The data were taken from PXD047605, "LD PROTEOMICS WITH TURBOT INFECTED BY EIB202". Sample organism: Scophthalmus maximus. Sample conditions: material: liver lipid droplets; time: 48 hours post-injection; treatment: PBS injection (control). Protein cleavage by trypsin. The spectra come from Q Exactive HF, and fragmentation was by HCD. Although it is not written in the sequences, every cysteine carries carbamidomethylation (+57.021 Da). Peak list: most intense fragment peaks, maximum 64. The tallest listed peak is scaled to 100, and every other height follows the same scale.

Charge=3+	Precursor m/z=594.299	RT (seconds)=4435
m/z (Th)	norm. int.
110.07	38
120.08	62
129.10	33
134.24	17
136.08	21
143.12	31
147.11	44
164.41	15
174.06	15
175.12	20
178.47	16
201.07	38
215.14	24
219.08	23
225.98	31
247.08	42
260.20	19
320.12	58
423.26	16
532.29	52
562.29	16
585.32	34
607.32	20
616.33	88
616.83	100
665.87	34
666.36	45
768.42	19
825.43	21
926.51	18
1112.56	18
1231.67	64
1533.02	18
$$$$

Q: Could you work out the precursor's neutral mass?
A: The m/z less the proton mass (1.00728), all multiplied by 3, is 1779.875 Da.

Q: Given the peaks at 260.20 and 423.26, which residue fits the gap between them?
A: The gap comes to 163.06. The residue that fits is tyrosine (Y), residue mass 163.06.

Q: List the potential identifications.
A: MDGFVPAHFLGWYIK
Confidence: 99%

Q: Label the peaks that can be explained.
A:
- 110.07: immonium H
- 120.08: immonium F
- 129.10: y1-H2O
- 136.08: immonium Y
- 147.11: y1
- 219.08: a2
- 247.08: b2
- 260.20: y2
- 320.12: int(DGF)
- 423.26: y3
- 532.29: y8^2+
- 616.33: y10^2+
- 616.83: y10^2+ isotope
- 665.87: y11^2+
- 666.36: y5
- 825.43: y14^2+
- 926.51: y7
- 1231.67: y10